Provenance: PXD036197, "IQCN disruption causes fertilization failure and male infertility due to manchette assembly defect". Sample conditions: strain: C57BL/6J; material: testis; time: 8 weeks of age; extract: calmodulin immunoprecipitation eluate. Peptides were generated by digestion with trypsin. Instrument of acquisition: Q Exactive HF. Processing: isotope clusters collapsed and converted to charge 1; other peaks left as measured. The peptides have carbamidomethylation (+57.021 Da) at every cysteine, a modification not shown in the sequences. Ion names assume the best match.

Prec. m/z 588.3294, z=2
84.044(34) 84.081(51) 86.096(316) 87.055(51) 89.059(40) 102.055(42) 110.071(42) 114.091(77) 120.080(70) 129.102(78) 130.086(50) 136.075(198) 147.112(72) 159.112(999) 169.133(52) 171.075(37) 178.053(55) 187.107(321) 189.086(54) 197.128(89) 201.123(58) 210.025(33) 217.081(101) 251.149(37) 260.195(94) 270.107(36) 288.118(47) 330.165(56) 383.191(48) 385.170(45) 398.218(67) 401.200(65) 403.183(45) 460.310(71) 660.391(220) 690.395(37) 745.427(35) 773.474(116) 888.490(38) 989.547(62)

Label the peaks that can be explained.
84.044 imm(E-H2O)
84.081 imm(K-NH3)
86.096 imm(L/I)
102.055 imm(E)
129.102 y1-H2O
130.086 y1-NH3
147.112 y1
159.112 a2
187.107 b2
189.086 int. TD-CO
201.123 int. VT
217.081 int. TD
260.195 y2
270.107 int. AES-H2O
288.118 int. AES
330.165 int. TDI
385.170 b4-H2O
401.200 int. TDIA
403.183 b4
460.310 y4
660.391 y6
773.474 y7
989.547 y9

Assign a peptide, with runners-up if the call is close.
SVTDIAESILK (high)

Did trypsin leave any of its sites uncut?
It has none.

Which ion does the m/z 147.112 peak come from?
The peak at m/z 147.112 belongs to y1, i.e. the last residue (K), charge 1+.

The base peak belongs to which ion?
The peak at m/z 159.112 is assigned to a2, which represents the first 2 residues (SV), charge 1+, minus CO.